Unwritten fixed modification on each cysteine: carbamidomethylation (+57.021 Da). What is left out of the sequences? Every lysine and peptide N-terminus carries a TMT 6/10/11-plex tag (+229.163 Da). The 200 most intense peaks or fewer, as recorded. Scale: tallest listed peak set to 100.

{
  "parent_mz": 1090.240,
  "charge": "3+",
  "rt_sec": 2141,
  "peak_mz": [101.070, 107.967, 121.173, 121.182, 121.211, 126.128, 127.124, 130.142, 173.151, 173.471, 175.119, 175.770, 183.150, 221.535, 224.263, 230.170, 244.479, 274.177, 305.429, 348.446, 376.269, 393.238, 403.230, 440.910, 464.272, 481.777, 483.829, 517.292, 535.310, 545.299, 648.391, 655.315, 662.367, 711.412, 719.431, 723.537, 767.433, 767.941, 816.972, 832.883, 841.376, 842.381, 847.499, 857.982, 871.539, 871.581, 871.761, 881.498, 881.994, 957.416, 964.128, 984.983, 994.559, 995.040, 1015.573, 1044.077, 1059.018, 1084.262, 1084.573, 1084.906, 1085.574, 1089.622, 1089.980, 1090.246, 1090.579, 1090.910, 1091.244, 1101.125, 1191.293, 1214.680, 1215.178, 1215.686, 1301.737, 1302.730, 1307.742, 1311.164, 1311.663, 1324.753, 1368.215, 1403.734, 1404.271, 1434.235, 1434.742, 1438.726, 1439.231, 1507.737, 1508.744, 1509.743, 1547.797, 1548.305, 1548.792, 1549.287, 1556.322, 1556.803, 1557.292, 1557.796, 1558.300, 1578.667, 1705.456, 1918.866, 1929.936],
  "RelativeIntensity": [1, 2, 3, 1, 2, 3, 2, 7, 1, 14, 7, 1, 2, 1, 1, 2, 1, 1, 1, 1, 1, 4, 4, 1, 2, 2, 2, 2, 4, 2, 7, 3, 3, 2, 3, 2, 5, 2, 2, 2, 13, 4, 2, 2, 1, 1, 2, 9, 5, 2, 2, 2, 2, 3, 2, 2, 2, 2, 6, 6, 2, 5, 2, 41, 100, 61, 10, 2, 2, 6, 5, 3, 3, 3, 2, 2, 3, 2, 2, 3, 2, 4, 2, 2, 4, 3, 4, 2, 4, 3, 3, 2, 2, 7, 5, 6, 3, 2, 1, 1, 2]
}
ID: YAAIAQNAGLVPIVEPEVLLDGEHDIDR, carrying a sodium ion in place of a proton (+21.982 Da) at an undetermined site (tentative)
Precursor neutral mass: 3267.698 Da
Fragment matches:
ion	m/z
Q immonium	101.070
reporter	126.128
reporter	127.124
reporter	130.142
y1+	175.119
cleaved tag	230.170
b1+	393.238
y3+	403.230
b2+	464.272
b3-H2O+	517.292
b3+	535.310
b4+	648.391
y5+	655.315
b5+	719.431
y7+	841.376
y7+ 13C	842.381
b6+	847.499
parent-NH3+++	1084.573
parent-NH3+++ 13C	1084.906
b11+	1301.737
b11+ 13C	1302.730
y24++	1311.164
y24++ 13C	1311.663
y27++	1438.726
y27++ 13C	1439.231
y13+	1507.737
y13+ 13C	1508.744
y13+ 13C2	1509.743
b27++	1547.797
b27++ 13C	1548.305

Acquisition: The specimen is from Chlamydomonas reinhardtii. The sample was digested using trypsin. MS/MS on Orbitrap Fusion, fragmentation by HCD.